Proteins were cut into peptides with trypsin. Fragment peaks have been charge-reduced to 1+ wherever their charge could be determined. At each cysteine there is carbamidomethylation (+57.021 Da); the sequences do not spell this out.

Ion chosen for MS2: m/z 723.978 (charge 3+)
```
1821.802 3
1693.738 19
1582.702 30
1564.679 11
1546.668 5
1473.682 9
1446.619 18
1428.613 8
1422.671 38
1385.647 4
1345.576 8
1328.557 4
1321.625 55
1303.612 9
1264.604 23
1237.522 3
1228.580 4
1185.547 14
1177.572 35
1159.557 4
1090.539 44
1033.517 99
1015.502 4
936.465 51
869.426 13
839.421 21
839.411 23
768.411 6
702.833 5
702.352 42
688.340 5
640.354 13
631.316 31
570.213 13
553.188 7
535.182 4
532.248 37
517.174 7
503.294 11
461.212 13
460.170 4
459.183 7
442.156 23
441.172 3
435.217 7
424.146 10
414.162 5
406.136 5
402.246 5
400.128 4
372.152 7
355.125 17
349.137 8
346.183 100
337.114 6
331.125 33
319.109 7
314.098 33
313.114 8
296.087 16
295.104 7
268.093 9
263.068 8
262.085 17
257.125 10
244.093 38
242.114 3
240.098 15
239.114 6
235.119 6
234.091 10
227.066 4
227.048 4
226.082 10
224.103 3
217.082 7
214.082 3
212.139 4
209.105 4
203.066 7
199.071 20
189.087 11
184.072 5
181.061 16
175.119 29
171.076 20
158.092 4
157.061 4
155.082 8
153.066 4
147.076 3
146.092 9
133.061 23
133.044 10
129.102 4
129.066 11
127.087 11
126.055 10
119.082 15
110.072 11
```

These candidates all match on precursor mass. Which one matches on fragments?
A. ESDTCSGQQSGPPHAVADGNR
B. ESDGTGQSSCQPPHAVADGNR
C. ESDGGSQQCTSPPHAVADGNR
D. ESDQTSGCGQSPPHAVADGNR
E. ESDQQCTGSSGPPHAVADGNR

Answer: E

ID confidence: near certain, 99%
Fragment ions:
175.119: y1 +R
346.183: y3 +GN
461.212: y4 +D
532.248: y5 +A
631.316: y6 +V
702.352: y7 +A
839.411: y8 +H
936.465: y9 +P
1033.517: y10 +P
1090.539: y11 +G
1177.572: y12 +S
1264.604: y13 +S
1321.625: y14 +G
1422.671: y15 +T
1582.702: y16 +C
217.082: b2 +ES
460.170: b4 +DQ
158.092: y1-NH3
1015.502: y10-H2O
1159.557: y12-H2O
1303.612: y14-H2O
702.833: y15-H2O++
1564.679: y16-H2O
1693.738: y17-NH3
1821.802: y18-NH3
199.071: b2-H2O
314.098: b3-H2O
442.156: b4-H2O
570.213: b5-H2O
189.087: a2
127.087: internal-GP-CO
155.082: internal-GP
203.066: internal-SD
209.105: internal-HA
224.103: internal-SGP-H2O
234.091: internal-CT-CO
235.119: internal-PH
242.114: internal-SGP
244.093: internal-DQ
257.125: internal-QQ
262.085: internal-CT
313.114: internal-SDQ-H2O
319.109: internal-CTG
331.125: internal-SDQ
372.152: internal-DQQ
459.183: internal-SDQQ
110.072: imm. H
133.044: imm. C(cam)